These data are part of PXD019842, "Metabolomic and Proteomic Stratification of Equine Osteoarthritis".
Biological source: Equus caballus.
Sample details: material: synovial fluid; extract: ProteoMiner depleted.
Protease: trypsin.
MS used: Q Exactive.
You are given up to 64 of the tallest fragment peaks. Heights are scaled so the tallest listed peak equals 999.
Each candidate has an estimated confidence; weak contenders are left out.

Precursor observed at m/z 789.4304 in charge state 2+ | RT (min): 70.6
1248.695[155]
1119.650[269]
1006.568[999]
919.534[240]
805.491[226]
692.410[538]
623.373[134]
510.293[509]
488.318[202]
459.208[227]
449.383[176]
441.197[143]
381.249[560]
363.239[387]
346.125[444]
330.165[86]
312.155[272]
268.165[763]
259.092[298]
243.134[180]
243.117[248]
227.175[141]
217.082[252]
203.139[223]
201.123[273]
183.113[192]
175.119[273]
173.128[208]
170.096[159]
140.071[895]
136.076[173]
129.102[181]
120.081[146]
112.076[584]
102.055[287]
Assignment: LSEEISNLGFSLLR 0.99
Modifications: none
Cleavages seen: 9 of 13
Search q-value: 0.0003
Source protein: Serpin family A member 10 (SERPINA10, A0A5F5Q4D2)
Observed mass: 1576.846 Da
Order taken from the database: L1-S2, G9-F10, S11-L13
Matched peaks: 175.119 y1+, 488.318 y4+, 692.410 y6+, 805.491 y7+, 919.534 y8+, 1006.568 y9+, 1119.650 y10+, 1248.695 y11+, 201.123 b2+, 330.165 b3+, 459.208 b4+, 183.113 b2-H2O+, 312.155 b3-H2O+, 441.197 b4-H2O+, 173.128 a2+, 217.082 internal SE, 227.175 internal LL, 243.134 internal EI, 259.092 internal EE, 346.125 internal SEE, 102.055 E immonium, 120.081 F immonium